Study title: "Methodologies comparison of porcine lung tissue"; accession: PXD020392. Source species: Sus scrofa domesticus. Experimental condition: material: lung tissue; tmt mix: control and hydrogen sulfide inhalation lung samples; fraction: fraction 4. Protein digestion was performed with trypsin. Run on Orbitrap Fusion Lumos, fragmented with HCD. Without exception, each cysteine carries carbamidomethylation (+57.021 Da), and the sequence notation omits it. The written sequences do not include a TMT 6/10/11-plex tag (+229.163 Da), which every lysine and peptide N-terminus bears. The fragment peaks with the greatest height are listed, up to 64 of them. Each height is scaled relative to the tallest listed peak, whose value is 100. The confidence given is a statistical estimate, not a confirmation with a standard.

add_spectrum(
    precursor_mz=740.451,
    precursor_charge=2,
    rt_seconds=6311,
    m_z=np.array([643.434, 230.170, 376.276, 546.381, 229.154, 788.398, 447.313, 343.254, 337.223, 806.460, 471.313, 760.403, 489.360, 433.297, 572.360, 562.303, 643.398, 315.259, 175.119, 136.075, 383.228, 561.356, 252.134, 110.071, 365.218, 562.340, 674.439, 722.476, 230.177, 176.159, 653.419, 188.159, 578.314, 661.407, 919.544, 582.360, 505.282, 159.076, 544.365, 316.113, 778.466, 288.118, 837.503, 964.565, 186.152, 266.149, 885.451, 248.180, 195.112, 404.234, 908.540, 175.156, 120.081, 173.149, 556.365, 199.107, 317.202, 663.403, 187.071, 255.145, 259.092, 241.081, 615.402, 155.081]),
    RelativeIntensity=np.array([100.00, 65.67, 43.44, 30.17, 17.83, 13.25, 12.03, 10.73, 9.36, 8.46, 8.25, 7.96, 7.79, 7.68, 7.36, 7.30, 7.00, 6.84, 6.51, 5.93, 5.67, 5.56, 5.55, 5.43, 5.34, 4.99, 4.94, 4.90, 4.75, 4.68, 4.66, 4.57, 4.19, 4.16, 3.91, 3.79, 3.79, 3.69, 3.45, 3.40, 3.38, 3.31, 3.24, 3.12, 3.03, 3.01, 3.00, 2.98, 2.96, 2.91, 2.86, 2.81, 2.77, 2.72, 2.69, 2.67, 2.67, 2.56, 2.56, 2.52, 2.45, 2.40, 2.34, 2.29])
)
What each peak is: 376.276 [y(1) +K]; 433.297 [y(2) +G]; 561.356 [y(3) +Q]; 674.439 [y(4) +L]; 837.503 [y(5) +Y]; 908.540 [y(6) +A]; 343.254 [b(1) +L]; 471.313 [b(2) +Q]; 572.360 [b(3) +T]; 643.398 [b(4) +A]; 806.460 [b(5) +Y]; 919.544 [b(6) +L]; 315.259 [a(1)]; 544.365 [a(3)]; 615.402 [a(4)]; 778.466 [a(5)]; 136.075 [immonium Y]; 230.170 [tag ion]
Likeliest peptide: LQTAYLQGK
How sure: very high, 99%
Also possible: none
Modified residues: only the fixed ones
Molecular formula: C62[13C]8H116N14[15N]2O18
Calculated monoisotopic mass: 1478.8863 Da
Bond coverage: 8 of 8
Observed mass: 1478.887 Da
Residues the ladder does not order: none